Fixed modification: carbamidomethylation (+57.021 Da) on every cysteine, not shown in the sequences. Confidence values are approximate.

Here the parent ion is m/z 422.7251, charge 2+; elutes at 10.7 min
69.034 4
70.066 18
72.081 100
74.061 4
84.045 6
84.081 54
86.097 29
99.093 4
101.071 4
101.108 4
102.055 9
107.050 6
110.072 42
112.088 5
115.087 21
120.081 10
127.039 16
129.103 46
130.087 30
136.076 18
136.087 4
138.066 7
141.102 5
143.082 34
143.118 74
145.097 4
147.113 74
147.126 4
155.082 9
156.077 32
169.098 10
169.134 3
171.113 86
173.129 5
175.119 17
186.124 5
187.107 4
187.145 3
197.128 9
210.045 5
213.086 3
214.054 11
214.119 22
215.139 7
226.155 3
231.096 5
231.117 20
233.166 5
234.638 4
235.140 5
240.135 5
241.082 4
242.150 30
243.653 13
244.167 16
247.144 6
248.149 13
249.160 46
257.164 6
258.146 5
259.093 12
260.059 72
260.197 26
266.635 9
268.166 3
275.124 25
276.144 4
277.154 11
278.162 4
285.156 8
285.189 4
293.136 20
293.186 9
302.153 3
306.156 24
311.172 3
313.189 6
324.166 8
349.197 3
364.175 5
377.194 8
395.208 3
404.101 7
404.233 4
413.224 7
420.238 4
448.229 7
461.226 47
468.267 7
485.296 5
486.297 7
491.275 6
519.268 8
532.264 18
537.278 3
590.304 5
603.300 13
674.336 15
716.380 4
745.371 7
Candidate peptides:
  VAAAAPAHH (near certain)
PTMs: none
Formula: C37H57N13O10
Intensity explained: 43%
Cleavages seen: 8 of 8
Source protein: ATP synthase subunit e, mitochondrial (CELE_F44E5.1, Q9XU97)
Organism: Caenorhabditis elegans
Peptide ends: one end was not made by the enzyme
Peak identities:
m/z 70.066: Imm-P
m/z 72.081: Imm-V
m/z 110.072: Imm-H
m/z 138.066: y1-H2O
m/z 143.118: a2
m/z 156.077: y1
m/z 171.113: b2
m/z 214.119: internal AAA
m/z 231.117: y4^2
m/z 240.135: internal AAP
m/z 242.150: b3
m/z 266.635: y5^2
m/z 275.124: y2-H2O
m/z 285.156: internal AAAA
m/z 293.136: y2
m/z 302.153: y6^2
m/z 306.156: internal PAH
m/z 311.172: internal AAAP
m/z 313.189: b4
m/z 364.175: y3
m/z 377.194: internal APAH
m/z 461.226: y4
m/z 532.264: y5
m/z 603.300: y6
m/z 674.336: y7
m/z 745.371: y8

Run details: Organisms in this study: Caenorhabditis elegans and Homo sapiens. Digestion protease: trypsin. Spectra from Q Exactive HF, fragmentation method HCD.